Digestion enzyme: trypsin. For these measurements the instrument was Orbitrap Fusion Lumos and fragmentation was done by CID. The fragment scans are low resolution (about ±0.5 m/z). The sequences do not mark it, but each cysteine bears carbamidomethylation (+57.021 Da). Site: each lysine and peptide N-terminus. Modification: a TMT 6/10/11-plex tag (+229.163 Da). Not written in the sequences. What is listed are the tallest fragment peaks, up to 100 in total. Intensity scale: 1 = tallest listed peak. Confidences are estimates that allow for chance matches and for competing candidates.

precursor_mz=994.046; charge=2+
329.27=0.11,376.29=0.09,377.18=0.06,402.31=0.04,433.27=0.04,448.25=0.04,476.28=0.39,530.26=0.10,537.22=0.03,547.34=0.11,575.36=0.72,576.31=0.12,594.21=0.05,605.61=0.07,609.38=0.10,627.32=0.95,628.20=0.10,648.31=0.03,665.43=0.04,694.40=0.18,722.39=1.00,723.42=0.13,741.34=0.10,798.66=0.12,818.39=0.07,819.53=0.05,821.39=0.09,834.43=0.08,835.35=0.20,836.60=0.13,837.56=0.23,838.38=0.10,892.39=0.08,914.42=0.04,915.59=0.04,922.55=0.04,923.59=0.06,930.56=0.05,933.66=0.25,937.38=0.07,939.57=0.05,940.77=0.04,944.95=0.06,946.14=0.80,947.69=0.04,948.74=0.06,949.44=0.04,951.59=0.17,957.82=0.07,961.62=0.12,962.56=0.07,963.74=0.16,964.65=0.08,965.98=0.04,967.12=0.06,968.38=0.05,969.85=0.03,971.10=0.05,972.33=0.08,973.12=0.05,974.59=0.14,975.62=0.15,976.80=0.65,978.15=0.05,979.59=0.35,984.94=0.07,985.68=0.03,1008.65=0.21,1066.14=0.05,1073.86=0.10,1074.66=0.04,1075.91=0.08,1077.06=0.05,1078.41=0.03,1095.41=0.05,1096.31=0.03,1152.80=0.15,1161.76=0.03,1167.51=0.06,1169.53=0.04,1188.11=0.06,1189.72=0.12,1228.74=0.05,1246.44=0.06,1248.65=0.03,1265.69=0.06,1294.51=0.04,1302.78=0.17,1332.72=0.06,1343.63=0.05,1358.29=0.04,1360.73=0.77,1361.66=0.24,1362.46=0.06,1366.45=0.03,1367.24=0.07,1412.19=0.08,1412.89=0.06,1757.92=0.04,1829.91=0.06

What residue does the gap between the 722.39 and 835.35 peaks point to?
Observed 112.96, residue mass 113.08, matched to leucine or isoleucine (L/I).

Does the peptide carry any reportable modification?
Modifications to report: none.

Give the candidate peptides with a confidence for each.
FCGQLGSPLGNPPGK (99%)

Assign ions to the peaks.
ion	m/z
b4	722.39
y4	627.32
b11	1360.73
b7	979.59
b11+i	1361.66
y8	1008.65
b5	835.35
a4	694.40
a7	951.59
y10	1152.80
b4+i	723.42
b7-H2O	961.62
y6	798.66
b9	1189.72
y5	741.34
y4+i	628.20
y3	530.26
y4-H2O	609.38
y1	376.29
b6	892.39
b5-NH3	818.39
a11	1332.72
y11	1265.69
b11-NH3	1343.63
b10-H2O	1228.74
b5-NH3+i	819.53
b3	594.21
y2	433.27
a9	1161.76
b2	537.22

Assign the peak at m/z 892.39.
What appears at m/z 892.39 is b6, namely the first 6 residues (FCGQLG), charge 1+.

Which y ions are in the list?
y1, y2, y3, y4, y5, y6, y8, y10 and y11.

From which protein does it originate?
Complement C1r subcomponent (C1R, P00736), residues 88 to 102.

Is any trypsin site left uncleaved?
It has none.